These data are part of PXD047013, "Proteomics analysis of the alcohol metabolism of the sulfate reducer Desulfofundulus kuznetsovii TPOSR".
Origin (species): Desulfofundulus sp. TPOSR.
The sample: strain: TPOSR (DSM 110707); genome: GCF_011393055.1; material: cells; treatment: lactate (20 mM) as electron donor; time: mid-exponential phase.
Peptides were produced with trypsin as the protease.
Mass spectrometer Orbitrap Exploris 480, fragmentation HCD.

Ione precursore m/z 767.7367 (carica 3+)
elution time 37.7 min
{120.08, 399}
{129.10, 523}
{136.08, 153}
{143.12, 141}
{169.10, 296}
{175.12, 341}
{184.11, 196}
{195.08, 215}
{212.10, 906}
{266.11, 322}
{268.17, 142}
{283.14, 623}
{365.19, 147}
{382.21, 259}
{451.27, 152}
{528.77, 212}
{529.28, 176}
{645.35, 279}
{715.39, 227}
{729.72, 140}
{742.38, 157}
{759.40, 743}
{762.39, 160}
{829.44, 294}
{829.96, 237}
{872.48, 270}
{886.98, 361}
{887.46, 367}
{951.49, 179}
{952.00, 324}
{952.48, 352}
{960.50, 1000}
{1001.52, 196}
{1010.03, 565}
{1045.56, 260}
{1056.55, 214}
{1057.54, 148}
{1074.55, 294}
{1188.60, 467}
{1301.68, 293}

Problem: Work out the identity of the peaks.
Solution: y1+ +R = 175.12, y3+ +YI = 451.27, y5+ +GH = 645.35, y6+ +N = 759.40, y7+ +L = 872.48, y8+ +W[+15.9949] = 1074.55, y9+ +N = 1188.60, y10+ +L = 1301.68, y11++ +K = 715.39, y13++ +LD = 829.44, y14++ +D = 886.98, y15++ +F = 960.50, y16++ +V = 1010.03, y17++ +A = 1045.56, y18+++ +P = 729.72, b2+ +NP = 212.10, b3+ +A = 283.14, b4+ +V = 382.21, b5+ +F = 529.28, y8-NH3+ = 1057.54, y15-H2O++ = 951.49, y15-NH3++ = 952.00, y16-NH3++ = 1001.52, b2-NH3+ = 195.08, b3-NH3+ = 266.11, b4-NH3+ = 365.19, a2+ = 184.11, PA internal = 169.10, PAV internal = 268.17, immonium F = 120.08, immonium Y = 136.08

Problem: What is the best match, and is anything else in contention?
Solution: NPAVFDLDKLNW[+15.9949]LNGHYIR
How sure: 0.90